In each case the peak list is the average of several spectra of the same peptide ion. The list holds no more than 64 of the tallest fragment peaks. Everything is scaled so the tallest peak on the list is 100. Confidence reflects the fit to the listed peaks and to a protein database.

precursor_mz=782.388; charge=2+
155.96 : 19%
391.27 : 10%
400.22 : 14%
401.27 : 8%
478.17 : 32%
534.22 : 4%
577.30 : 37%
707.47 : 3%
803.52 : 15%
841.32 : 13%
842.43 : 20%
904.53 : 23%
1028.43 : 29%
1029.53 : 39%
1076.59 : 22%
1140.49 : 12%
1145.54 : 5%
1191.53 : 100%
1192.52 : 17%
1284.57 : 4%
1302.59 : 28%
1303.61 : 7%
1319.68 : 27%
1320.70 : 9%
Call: MLQN(+0.98)GDTLIVSTDR
How sure: firm, 99%
Could also be: none close
PTMs: deamidation on N4; Elemental formula: C64H110N18O25S; Monoisotopic mass: 1562.7610 Da; Intensity explained: 67%; Cleavages seen: 8 of 13
Ion assignments: 1191.53 y11, 577.30 y5, 478.17 y4, 1302.59 y12-NH3, 1319.68 y12, 904.53 y8, 1076.59 y10, 1192.52 y11 isotope, 803.52 y7, 391.27 y3, 1320.70 y12 isotope, 1303.61 y12-NH3 isotope, 1145.54 a11

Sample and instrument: Derived from Escherichia coli. Precursors were fragmented using HCD. Low-resolution MS/MS; allow 0.5 m/z on fragment masses.